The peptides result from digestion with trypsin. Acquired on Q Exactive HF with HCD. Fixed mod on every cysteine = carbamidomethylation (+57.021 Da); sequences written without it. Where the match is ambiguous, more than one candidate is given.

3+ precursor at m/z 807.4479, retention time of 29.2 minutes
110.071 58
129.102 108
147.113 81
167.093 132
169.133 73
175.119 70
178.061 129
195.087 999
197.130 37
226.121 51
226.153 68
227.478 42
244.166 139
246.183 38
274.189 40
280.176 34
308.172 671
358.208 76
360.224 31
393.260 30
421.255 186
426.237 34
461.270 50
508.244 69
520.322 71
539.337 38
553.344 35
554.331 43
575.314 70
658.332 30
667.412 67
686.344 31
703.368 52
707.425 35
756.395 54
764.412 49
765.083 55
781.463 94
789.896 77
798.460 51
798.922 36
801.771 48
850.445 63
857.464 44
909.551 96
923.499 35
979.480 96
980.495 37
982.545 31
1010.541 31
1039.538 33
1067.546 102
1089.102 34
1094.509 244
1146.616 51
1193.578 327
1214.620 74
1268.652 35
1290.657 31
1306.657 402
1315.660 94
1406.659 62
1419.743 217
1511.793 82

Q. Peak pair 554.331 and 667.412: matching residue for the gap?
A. The distance between the peaks is 113.081, which fits the residue mass of leucine or isoleucine (L/I), 113.084.

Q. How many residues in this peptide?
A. It has 23 residues.

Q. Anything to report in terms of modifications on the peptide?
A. No modification to report.

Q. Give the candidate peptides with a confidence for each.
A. KPGSALLNKPVTFGSSEHLVNPK (99%)

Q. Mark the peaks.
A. y2 244.17 | y1-H2O 129.10 | y10 1067.55 | b9 909.55 | y12 1315.66 | b8 781.46 | y14 1511.79 | y1 147.11 | y3 358.21 | y11 1214.62 | b2 226.15 | b7 667.41 | imm. H 110.07 | y14²⁺ 756.40 | y22²⁺ 1146.62 | precursor-NH3³⁺ 801.77 | b17²⁺ 857.46 | b6 554.33 | b11²⁺ 553.34 | y8 923.50 | y6 707.43 | b21²⁺ 1089.10 | int PGSAL 426.24 | y9 1010.54 | b19²⁺ 982.55 | y12²⁺ 658.33